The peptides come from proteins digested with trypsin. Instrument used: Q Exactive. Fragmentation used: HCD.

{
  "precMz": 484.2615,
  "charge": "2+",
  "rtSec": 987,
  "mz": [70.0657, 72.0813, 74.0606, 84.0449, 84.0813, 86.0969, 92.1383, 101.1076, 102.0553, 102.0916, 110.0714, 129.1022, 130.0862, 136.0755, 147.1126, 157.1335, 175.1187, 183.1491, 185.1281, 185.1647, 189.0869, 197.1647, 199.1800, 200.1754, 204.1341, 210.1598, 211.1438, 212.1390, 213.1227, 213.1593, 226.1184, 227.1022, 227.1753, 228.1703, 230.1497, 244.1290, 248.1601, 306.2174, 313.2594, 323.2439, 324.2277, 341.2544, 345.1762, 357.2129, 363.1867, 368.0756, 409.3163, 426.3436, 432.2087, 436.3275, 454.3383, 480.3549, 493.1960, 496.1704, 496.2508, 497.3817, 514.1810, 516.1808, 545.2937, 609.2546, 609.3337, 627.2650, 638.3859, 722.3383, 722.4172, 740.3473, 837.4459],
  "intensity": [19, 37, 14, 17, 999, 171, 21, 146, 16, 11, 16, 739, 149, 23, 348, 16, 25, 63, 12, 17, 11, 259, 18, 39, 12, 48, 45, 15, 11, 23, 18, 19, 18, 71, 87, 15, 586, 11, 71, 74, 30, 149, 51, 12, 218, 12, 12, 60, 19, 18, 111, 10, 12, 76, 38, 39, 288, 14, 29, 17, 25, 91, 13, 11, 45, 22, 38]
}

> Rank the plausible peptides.
KVILC(triox)DTK
Chance of being right: 90%

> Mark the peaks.
72.0813 imm. V, 74.0606 imm. T, 84.0813 imm. K-NH3, 86.0969 imm. L/I, 101.1076 a1, 129.1022 y1-H2O, 130.0862 y1-NH3, 147.1126 y1, 185.1647 int. VI-CO, 199.1800 int. IL-CO, 200.1754 a2, 210.1598 b2-H2O, 211.1438 b2-NH3, 213.1593 int. VI, 227.1753 int. IL, 228.1703 b2, 230.1497 y2-H2O, 248.1601 y2, 313.2594 a3, 323.2439 b3-H2O, 324.2277 b3-NH3, 341.2544 b3, 345.1762 y3-H2O, 363.1867 y3, 368.0756 int. C(triox)DT, 426.3436 a4, 436.3275 b4-H2O, 454.3383 b4, 493.1960 int. ILC(triox)D, 496.1704 y4-H2O, 514.1810 y4, 609.2546 y5-H2O, 627.2650 y5, 722.3383 y6-H2O, 740.3473 y6

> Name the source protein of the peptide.
Malic protein NAD-binding protein (Cthe_0344, A3DCA3, Acetivibrio thermocellus), residues 210 to 217.

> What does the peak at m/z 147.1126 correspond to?
m/z 147.1126 is y1: the last residue (K), charge 1+.